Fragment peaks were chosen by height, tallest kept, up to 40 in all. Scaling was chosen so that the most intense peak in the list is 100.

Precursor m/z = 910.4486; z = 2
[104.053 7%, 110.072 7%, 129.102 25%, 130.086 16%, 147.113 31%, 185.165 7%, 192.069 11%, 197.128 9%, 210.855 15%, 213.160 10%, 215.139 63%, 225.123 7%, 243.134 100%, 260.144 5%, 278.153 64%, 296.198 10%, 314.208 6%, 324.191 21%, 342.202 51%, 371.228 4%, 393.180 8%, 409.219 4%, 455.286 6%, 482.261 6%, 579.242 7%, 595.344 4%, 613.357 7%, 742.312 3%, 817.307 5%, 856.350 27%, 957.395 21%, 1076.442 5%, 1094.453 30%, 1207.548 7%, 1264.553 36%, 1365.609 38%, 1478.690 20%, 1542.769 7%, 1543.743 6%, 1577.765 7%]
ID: EIVLTGIHTGGYGEDMK (prob. 99%)
Calculated mass: 1818.8822 Da | Backbone bonds with an ion: 13 of 16 | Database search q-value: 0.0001 | Protein match: Threonylcarbamoyladenosine tRNA methylthiotransferase MtaB (mtaB, P54462) | Observed mass: 1818.883 Da
What each peak is:
y1: 147.113
y2: 278.153
y3: 393.180
y5: 579.242
y6: 742.312
y8: 856.350
y9: 957.395
y10: 1094.453
y11: 1207.548
y12: 1264.553
y13: 1365.609
y14: 1478.690
y15: 1577.765
b2: 243.134
b3: 342.202
b4: 455.286
b6: 613.357
y1-H2O: 129.102
y1-NH3: 130.086
y2-H2O: 260.144
y10-H2O: 1076.442
b2-H2O: 225.123
b3-H2O: 324.191
b6-H2O: 595.344
a2: 215.139
a3: 314.208
int IV-CO: 185.165
int IV: 213.160
int VLTG: 371.228
int TGIH: 409.219
imm. M: 104.053
imm. H: 110.072

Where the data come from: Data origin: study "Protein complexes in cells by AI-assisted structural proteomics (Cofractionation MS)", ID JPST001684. The sample comes from Bacillus subtilis subsp. subtilis str. 168. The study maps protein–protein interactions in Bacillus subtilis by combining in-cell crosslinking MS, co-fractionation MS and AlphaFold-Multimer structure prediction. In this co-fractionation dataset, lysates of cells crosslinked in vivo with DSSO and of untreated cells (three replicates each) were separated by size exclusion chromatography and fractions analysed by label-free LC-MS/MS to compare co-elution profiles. Recorded for this sample: strain: 168. Digestion was done with trypsin. The mass spectrometer was Q Exactive.